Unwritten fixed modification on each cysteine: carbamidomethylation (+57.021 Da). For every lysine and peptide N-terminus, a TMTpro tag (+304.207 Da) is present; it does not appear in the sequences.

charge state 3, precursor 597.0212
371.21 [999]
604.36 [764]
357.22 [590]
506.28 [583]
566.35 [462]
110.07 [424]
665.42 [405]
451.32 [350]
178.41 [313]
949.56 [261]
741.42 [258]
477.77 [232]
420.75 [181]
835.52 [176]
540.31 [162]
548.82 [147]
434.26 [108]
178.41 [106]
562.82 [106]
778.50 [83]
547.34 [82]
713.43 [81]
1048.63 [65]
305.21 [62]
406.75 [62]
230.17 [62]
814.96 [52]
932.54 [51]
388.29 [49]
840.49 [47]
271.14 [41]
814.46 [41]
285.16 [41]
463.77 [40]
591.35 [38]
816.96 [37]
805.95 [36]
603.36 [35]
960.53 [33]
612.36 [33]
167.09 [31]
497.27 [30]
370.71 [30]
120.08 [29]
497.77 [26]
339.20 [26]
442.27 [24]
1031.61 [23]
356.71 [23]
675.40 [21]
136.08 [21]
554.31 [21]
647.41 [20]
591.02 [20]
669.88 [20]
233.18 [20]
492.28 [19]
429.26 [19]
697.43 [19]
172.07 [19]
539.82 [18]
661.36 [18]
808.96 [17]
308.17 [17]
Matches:
1) ELGHVNGLVDK (high, 99%)
Matched intensity: 75%
Observed mass: 1788.042 Da
Order not shown by the fragments: none
Annotated peaks:
371.21 [999] (b4++)
604.36 [764] (b3+)
357.22 [590] (?)
506.28 [583] (b7++)
566.35 [462] (y2+)
110.07 [424] (Imm-H)
665.42 [405] (y3+)
451.32 [350] (y1+)
178.41 [313] (?)
949.56 [261] (y6+)
741.42 [258] (b4+)
477.77 [232] (b6++)
420.75 [181] (b5++)
835.52 [176] (y5+)
540.31 [162] (?)
548.82 [147] (?)
434.26 [108] (b1+)
178.41 [106] (?)
562.82 [106] (b8++)
778.50 [83] (y4+)
547.34 [82] (b2+)
713.43 [81] (a4+)
1048.63 [65] (y7+)
305.21 [62] (tag ion)
406.75 [62] (?)
230.17 [62] (?)
814.96 [52] (?)
932.54 [51] (y6-NH3+)
388.29 [49] (?)
840.49 [47] (b5+)
271.14 [41] (internal VNG)
814.46 [41] (?)
285.16 [41] (internal NGL)
463.77 [40] (?)
591.35 [38] (parent-NH3+++)
816.96 [37] (?)
805.95 [36] (?)
603.36 [35] (?)
960.53 [33] (?)
612.36 [33] (b9++)
167.09 [31] (?)
497.27 [30] (b7-H2O++)
370.71 [30] (?)
120.08 [29] (?)
497.77 [26] (b7-NH3++)
339.20 [26] (?)
442.27 [24] (?)
1031.61 [23] (y7-NH3+)
356.71 [23] (?)
675.40 [21] (?)
136.08 [21] (?)
554.31 [21] (b8-NH3++)
647.41 [20] (y3-H2O+)
591.02 [20] (parent-H2O+++)
669.88 [20] (b10++)
233.18 [20] (?)
492.28 [19] (?)
429.26 [19] (?)
697.43 [19] (?)
172.07 [19] (internal NG)
539.82 [18] (?)
661.36 [18] (b10-NH3++)
808.96 [17] (?)
308.17 [17] (internal LGH)

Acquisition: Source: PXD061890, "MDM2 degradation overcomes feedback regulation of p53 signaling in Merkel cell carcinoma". The material is from Homo sapiens. Digest: trypsin. Instrument: Orbitrap Fusion Lumos; fragmentation: HCD.